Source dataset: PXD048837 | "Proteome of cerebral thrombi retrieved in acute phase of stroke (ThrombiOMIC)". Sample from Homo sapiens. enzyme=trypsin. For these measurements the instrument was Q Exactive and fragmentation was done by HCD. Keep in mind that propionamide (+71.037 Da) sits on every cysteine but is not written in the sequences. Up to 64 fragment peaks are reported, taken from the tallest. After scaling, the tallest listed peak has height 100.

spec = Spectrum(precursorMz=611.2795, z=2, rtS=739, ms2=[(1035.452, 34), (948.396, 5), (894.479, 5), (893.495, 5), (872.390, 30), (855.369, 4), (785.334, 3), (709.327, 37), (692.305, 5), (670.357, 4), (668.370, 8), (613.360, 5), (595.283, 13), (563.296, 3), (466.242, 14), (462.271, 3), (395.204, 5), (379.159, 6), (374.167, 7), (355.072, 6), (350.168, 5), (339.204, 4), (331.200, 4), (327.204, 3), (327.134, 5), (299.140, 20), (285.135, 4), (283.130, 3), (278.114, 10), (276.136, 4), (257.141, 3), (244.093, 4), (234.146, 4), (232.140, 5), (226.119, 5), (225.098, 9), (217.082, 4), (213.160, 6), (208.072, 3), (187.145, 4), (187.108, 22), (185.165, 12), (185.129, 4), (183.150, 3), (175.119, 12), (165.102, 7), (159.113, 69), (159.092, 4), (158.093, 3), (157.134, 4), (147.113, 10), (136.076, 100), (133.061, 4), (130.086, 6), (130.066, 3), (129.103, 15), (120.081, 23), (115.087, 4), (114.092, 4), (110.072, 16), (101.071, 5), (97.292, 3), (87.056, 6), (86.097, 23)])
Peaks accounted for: y1 +R at 175.119 | y2 +G at 232.140 | y3 +Y at 395.204 | y4 +A at 466.242 | y5 +E at 595.283 | y6 +N at 709.327 | y7 +Y at 872.390 | y8 +Y at 1035.452 | b2 +SV at 187.108 | b3 +Y at 350.168 | y1-NH3 at 158.093 | y6-NH3 at 692.305 | y7-NH3 at 855.369 | a2 at 159.113 | int. NE at 244.093 | int. YN at 278.114 | int. YY-CO at 299.140 | int. YY at 327.134 | immonium N at 87.056 | immonium Y at 136.076
Call: SVYYNEAYGR
Match probability: 0.99
Not ruled out: none
Precursor mass error: -1.4 ppm; Share of listed intensity explained: 60%; Cleavages seen: 8 of 9; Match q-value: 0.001; Protein: Tubulin beta-1 chain (TUBB1, Q9H4B7); Location: 48-57; Protein's organism: Homo sapiens; Neutral mass: 1220.544 Da